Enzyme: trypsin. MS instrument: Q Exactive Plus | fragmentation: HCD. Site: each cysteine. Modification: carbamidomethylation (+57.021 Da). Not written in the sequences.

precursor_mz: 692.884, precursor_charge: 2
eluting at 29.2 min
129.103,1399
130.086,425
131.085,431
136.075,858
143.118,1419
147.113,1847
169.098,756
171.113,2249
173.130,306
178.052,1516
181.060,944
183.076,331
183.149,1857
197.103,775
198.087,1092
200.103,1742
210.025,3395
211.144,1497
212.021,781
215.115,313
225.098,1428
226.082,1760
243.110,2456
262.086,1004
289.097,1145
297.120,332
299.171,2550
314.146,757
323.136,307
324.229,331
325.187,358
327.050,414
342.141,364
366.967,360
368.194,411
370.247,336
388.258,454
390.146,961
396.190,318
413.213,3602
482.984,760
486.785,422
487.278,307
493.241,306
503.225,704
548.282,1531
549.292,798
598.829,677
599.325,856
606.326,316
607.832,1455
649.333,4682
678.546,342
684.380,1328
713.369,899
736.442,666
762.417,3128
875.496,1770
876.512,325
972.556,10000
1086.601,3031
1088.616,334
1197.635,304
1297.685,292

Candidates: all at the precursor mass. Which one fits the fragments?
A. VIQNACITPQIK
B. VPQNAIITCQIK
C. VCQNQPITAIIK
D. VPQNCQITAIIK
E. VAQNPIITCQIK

VAQNPIITCQIK, choice E. Matched b and y ion counts: 2 for A, 8 for B, 1 for C, 2 for D and 14 for E.

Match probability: 0.99
Assigned peaks: {"y1": 147.113, "y3": 388.258, "y4": 548.282, "y5": 649.333, "y6": 762.417, "y7": 875.496, "y8": 972.556, "y8 2+": 486.785, "y9": 1086.601, "y10 2+": 607.832, "b2": 171.113, "b3": 299.171, "b4": 413.213, "b7": 736.442, "y1-H2O": 129.103, "y1-NH3": 130.086, "y3-H2O": 370.247, "y10-NH3": 1197.635, "y10-H2O 2+": 598.829, "y10-NH3 2+": 599.325, "b4-NH3": 396.190, "b5-NH3": 493.241, "b6-NH3": 606.326, "a2": 143.118, "precursor-NH3 2+": 684.380, "internal PI-CO": 183.149, "internal AQ": 200.103, "internal PI": 211.144, "internal QN-CO": 215.115, "internal QN": 243.110, "internal TC": 262.086, "internal CQ": 289.097, "internal AQN": 314.146, "internal PII": 324.229, "internal NPI": 325.187, "internal TCQ": 390.146, "internal ITCQ": 503.225, "internal PIITCQ": 713.369}